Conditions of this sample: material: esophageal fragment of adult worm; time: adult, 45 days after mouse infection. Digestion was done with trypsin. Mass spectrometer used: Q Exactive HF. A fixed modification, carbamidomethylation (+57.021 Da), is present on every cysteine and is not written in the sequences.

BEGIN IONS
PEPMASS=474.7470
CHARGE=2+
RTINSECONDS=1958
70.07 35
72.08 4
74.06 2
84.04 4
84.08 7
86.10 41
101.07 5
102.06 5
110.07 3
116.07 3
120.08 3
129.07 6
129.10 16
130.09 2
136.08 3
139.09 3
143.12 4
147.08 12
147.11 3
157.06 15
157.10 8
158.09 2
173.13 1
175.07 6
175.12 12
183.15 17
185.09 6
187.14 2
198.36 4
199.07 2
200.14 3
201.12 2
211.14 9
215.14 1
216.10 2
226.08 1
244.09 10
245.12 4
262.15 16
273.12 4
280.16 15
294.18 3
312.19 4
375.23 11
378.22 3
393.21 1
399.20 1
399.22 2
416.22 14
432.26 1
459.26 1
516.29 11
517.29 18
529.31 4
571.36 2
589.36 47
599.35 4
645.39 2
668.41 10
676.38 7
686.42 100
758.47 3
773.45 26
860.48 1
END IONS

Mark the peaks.
m/z 175.12: y1+ +R
m/z 262.15: y2+ +S
m/z 416.22: y4+ +PG
m/z 529.31: y5+ +I
m/z 676.38: y6+ +F
m/z 273.12: b3+ +SGQ
m/z 158.09: y1-NH3+
m/z 399.20: y4-NH3+
m/z 245.12: a3+
m/z 70.07: imm. P
m/z 84.04: imm. Q-NH3
m/z 86.10: imm. L/I
m/z 101.07: imm. Q
m/z 120.08: imm. F

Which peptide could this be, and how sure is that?
1) SGQFIPGSR: 99%
Apparently also in the isolation window: SSSPLTISR, 2+, precursor 474.26. Ions: b2+ 175.07, y3+ 375.23, y5+ 589.36, y6+ 686.42, y7+ 773.45, y8+ 860.48